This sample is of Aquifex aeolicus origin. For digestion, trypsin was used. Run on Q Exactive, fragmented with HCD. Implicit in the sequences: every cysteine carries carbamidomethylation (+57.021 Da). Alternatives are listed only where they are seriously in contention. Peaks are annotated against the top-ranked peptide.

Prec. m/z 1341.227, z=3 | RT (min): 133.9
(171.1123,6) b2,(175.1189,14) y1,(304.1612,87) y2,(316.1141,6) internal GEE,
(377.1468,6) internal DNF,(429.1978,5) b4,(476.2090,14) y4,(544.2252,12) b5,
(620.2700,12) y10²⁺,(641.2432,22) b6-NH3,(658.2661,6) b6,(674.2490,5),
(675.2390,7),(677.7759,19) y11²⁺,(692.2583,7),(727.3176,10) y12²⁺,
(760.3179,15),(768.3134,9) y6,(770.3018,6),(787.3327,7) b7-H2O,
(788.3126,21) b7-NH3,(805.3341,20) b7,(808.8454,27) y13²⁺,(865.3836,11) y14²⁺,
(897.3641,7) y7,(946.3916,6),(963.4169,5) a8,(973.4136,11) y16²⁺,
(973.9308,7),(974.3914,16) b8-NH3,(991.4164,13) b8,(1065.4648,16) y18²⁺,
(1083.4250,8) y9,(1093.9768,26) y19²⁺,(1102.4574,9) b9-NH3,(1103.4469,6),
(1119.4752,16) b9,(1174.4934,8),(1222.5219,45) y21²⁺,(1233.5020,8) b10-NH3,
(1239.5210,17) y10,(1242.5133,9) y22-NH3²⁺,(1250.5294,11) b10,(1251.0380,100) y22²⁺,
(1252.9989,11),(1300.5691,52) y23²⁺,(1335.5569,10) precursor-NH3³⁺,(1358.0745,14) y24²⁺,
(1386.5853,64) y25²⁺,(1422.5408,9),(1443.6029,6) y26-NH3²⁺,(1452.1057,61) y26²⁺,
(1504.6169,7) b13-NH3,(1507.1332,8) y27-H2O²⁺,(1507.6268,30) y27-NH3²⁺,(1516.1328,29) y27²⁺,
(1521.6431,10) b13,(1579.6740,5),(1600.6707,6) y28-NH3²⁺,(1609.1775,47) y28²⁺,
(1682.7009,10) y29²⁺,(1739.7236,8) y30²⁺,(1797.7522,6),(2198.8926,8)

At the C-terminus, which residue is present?
That is arginine (R).

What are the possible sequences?
1. LGEEDNFWQMGDVGPCGPSSEIYVDRGEEYEGDER: 0.99

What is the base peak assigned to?
At m/z 1251.0380 the ion is y22²⁺, which denotes the last 22 residues (GPCGPSSEIYVDRGEEYEGDER), charge 2+.

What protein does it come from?
Alanine--tRNA ligase (alaS, O67323), residues 155 to 189.